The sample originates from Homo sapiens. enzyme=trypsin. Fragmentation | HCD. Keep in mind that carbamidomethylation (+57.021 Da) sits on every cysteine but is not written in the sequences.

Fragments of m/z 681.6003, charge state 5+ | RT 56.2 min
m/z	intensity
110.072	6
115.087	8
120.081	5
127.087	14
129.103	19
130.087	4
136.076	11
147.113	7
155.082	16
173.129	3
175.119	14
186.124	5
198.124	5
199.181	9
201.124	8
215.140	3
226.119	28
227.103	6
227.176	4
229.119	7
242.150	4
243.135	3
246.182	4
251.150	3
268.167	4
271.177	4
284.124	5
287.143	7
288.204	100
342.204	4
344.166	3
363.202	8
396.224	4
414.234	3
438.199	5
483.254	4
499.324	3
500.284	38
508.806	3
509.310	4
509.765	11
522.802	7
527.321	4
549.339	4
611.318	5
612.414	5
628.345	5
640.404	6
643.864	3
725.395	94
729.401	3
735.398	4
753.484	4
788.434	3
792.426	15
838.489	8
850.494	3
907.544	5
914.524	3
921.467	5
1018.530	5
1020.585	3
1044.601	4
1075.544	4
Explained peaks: immonium H (110.072) | a2 (127.087) | b2 (155.082) | y1 (175.119) | int GK (186.124) | int PQ-CO (198.124) | int LL-CO (199.181) | int DL-CO (201.124) | int LE-CO (215.140) | int PQ (226.119) | int LL (227.176) | int DL (229.119) | int LQ (242.150) | int LE (243.135) | int LH (251.150) | b3 (268.167) | y2-NH3 (271.177) | y2 (288.204) | int DLL (342.204) | y6²⁺ (363.202) | b4 (396.224) | int LGKD (414.234) | int PQPD (438.199) | y4-NH3 (483.254) | y4 (500.284) | b5 (509.310) | b9²⁺ (522.802) | y5-NH3 (611.318) | y5 (628.345) | b11²⁺ (643.864) | y6 (725.395) | b13²⁺ (729.401) | y7 (838.489) | b8 (907.544) | b9 (1044.601)
Assignment: GPLQLERLHLEGNKLQVLGKDLLLPQPDLR via the M+1 peak (confidence 0.85); or another sequence or form (confidence 0.15)
Chemical formula: C153H260N44O43
Intensity explained: 73%
Neutral mass: 3402.965 Da (M+1 peak)